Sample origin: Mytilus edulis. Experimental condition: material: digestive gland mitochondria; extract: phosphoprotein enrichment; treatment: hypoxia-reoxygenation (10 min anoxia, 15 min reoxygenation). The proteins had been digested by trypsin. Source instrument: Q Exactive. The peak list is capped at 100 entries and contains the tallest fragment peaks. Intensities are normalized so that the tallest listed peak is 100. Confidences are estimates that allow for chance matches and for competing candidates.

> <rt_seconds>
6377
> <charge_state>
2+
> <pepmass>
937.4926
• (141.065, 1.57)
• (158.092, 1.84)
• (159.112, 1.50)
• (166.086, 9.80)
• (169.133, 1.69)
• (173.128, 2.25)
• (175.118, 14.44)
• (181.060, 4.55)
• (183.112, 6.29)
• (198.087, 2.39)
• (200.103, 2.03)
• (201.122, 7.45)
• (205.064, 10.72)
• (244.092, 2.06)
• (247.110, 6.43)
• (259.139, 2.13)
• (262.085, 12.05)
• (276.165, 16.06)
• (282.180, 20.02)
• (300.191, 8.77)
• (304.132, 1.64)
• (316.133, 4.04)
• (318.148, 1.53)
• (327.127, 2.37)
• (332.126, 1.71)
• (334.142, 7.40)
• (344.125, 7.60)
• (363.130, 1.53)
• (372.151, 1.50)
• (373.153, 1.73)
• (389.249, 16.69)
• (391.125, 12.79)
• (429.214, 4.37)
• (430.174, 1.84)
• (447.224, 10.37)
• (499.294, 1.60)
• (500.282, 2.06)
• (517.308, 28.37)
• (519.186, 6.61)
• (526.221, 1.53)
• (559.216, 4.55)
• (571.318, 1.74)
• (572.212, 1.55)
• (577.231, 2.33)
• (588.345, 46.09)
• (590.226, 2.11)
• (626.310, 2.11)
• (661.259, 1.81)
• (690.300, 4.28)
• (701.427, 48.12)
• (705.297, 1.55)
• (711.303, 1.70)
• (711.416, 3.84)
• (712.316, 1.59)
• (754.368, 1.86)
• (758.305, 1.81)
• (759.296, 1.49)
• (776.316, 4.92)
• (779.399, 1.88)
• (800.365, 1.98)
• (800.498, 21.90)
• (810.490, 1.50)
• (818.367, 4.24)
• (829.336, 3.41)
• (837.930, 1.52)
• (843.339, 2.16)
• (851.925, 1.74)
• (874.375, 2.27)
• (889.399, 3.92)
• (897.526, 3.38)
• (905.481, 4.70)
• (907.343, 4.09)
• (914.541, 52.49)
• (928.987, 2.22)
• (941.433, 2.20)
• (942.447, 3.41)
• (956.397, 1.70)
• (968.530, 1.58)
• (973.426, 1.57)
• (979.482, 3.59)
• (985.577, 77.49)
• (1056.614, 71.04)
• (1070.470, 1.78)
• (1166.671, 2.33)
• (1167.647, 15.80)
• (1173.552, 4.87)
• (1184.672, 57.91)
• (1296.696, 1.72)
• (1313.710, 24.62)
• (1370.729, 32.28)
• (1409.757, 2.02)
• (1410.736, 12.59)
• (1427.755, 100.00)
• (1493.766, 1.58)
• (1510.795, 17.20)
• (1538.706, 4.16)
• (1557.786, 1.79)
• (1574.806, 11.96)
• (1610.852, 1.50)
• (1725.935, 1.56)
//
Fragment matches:
  175.12 y1
  276.17 y2
  389.25 y3
  517.31 y4
  588.35 y5
  701.43 y6
  800.50 y7
  914.54 y8
  985.58 y9
  1056.61 y10
  1184.67 y11
  1313.71 y12
  1370.73 y13
  1427.76 y14
  1574.81 y15
  201.12 b2
  300.19 b3
  447.22 b4
  818.37 b8
  889.40 b9
  1173.55 b12
  158.09 y1-NH3
  259.14 y2-NH3
  499.29 y4-H2O
  500.28 y4-NH3
  571.32 y5-NH3
  1166.67 y11-H2O
  1167.65 y11-NH3
  1296.70 y12-NH3
  1409.76 y14-H2O
  1410.74 y14-NH3
  1510.80 y15-CH4SO
  183.11 b2-H2O
  282.18 b3-H2O
  429.21 b4-H2O
  626.31 b7-CH4SO
  754.37 b8-CH4SO
  800.37 b8-H2O
  173.13 a2
  928.99 precursor-NH3^2
  200.10 QA internal
  205.06 M(+15.99)G internal
  244.09 GGE internal
  247.11 VM(+15.99) internal
  262.09 M(+15.99)GG internal
  304.13 VM(+15.99)G internal
  316.13 SVM(+15.99)-H2O internal
  334.14 SVM(+15.99) internal
  372.15 GGEQ internal
  391.13 M(+15.99)GGE internal
Proposed sequence: ISVM(+15.99)GGEQAANVLAQITR
Probability correct: 0.99
Could also be: none
Modifications: oxidation on M4 | Chemical formula: C78H136N24O27S | Monoisotopic mass: 1872.9727 Da | Mass error: -1.1 ppm | Backbone bonds with an ion: 16 of 17 | Neutral mass: 1872.971 Da | Stretches of unproven order: I1-S2